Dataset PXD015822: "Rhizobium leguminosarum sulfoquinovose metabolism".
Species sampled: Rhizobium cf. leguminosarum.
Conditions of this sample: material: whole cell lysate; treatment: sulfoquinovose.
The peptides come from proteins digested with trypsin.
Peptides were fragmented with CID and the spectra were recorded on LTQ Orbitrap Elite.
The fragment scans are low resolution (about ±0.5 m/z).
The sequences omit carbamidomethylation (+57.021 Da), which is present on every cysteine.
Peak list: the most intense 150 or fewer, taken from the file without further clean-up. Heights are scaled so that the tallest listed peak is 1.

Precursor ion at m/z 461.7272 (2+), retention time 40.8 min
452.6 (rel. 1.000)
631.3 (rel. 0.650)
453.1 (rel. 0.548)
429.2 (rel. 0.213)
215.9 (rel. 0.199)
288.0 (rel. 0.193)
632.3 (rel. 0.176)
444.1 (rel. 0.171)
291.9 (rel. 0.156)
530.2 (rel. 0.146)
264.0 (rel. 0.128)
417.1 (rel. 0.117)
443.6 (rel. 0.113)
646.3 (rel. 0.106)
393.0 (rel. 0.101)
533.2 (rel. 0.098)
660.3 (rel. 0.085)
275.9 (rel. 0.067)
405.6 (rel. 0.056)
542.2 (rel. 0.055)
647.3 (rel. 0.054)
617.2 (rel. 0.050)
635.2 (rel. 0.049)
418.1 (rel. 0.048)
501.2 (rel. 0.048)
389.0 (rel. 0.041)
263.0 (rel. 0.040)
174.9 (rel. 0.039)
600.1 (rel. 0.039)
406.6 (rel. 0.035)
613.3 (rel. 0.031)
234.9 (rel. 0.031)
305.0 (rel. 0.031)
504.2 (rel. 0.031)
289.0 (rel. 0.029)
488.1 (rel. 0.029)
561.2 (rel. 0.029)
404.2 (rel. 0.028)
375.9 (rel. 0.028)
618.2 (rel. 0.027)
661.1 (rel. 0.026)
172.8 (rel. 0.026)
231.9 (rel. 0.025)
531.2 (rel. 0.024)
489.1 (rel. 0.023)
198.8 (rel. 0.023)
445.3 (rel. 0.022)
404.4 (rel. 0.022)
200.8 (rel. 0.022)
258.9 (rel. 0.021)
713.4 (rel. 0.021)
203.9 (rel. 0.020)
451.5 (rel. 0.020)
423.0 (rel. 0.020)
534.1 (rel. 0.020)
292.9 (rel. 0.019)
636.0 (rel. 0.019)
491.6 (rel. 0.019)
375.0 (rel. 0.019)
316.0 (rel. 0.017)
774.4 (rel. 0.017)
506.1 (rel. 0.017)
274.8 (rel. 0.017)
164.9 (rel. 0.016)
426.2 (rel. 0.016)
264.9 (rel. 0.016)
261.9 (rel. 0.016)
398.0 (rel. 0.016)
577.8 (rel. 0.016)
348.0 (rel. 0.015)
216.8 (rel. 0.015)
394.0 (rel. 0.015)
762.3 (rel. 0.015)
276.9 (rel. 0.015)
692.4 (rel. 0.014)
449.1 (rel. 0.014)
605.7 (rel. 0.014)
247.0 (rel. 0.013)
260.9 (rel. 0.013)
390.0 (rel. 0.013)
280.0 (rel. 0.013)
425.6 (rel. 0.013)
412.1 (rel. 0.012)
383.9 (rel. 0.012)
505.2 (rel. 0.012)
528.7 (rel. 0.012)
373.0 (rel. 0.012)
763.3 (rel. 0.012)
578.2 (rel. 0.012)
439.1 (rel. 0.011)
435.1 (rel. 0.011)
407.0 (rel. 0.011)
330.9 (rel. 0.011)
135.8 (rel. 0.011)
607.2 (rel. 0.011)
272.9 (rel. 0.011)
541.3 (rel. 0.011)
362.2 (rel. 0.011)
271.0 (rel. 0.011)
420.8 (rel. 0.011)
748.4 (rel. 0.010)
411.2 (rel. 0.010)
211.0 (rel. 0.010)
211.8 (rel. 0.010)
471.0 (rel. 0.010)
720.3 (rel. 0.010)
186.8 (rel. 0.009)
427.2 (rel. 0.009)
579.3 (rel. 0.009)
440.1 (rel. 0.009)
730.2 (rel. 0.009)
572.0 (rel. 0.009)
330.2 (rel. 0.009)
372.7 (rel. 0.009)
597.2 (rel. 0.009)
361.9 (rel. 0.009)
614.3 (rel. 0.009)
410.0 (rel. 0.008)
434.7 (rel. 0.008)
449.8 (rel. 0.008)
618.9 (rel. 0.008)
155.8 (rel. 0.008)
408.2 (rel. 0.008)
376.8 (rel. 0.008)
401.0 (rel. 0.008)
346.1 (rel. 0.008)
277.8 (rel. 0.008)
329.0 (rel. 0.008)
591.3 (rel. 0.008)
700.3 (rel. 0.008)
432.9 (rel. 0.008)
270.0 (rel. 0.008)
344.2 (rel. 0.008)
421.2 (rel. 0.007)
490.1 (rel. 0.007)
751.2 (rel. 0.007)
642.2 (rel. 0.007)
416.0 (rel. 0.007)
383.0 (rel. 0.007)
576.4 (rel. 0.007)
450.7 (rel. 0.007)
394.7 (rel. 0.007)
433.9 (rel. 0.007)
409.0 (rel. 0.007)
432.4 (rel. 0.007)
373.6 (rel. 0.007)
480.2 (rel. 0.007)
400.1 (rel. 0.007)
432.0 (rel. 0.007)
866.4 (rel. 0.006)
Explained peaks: y1 +R = 174.9; y2 +I = 288.0; y3 +E = 417.1; y4 +L = 530.2; y5 +T = 631.3; b2 +CM = 291.9; b3 +T = 393.0; b5 +LE = 635.2; y5-H2O = 613.3; b4-H2O = 488.1; b5-H2O = 617.2; a2 = 264.0; p-H2O²⁺ = 452.6; b3 13C = 394.0; y4 13C = 531.2; y5-H2O 13C = 614.3; y5 13C = 632.3; b5 13C = 636.0
Top candidate: CMTLEIR 0.99
Molecular formula: C37H67N11O12S2 | Precursor mass error: -1.5 ppm | Explained intensity: 45% | Measured neutral mass: 921.440 Da | Residues whose order the peaks leave open: C1-M2